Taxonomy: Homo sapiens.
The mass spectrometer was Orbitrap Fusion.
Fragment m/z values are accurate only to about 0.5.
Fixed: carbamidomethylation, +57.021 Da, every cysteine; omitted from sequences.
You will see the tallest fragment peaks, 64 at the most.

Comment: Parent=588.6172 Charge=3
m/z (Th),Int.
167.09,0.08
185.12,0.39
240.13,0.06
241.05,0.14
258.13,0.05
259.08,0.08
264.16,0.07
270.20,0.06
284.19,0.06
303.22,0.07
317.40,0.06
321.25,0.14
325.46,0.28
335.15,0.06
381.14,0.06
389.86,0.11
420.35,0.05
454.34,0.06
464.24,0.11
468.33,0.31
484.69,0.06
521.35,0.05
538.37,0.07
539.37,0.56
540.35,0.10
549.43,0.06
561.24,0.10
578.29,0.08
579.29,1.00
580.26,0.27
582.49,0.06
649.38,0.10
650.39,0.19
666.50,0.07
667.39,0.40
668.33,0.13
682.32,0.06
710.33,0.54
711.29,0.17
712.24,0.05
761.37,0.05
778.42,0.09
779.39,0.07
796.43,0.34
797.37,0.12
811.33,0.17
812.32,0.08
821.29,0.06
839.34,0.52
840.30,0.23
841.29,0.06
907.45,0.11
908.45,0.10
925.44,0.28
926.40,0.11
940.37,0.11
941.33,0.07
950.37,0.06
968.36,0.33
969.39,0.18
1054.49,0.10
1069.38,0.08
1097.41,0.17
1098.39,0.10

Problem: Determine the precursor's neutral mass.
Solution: First m/z − 1.00728, then × 3: 1762.830 Da.

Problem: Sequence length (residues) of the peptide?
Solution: Number of residues: 14.

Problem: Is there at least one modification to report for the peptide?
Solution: Yes, the following: a heavy SILAC label on R1, a heavy SILAC label on K13 and a heavy SILAC label on R14.

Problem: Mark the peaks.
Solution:
y1: 185.12
y2: 321.25
y3: 468.33
y4: 539.37
y4++: 270.20
y5: 667.39
y6: 796.43
y7: 925.44
y8: 1054.49
b2: 264.16
b3: 335.15
b4: 464.24
b5: 579.29
b6: 710.33
b7: 839.34
b7++: 420.35
b8: 968.36
b8++: 484.69
b9: 1097.41
b9++: 549.43
y1-H2O: 167.09
y2-H2O: 303.22
y4-H2O: 521.35
y5-NH3: 650.39
y6-H2O: 778.42
y7-H2O: 907.45
y7-H2O++: 454.34
b5-H2O: 561.24
b7-H2O: 821.29
b8-H2O: 950.37
a6: 682.32
y4 isotope: 540.35
b5 isotope: 580.26
y5 isotope: 668.33
b6 isotope: 711.29
y6 isotope: 797.37
b7 isotope: 840.30
y7 isotope: 926.40
b8 isotope: 969.39
b9 isotope: 1098.39

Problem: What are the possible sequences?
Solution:
  R(+10.01)PAEDMEEEQAFK(+8.01)R(+10.01) (99%)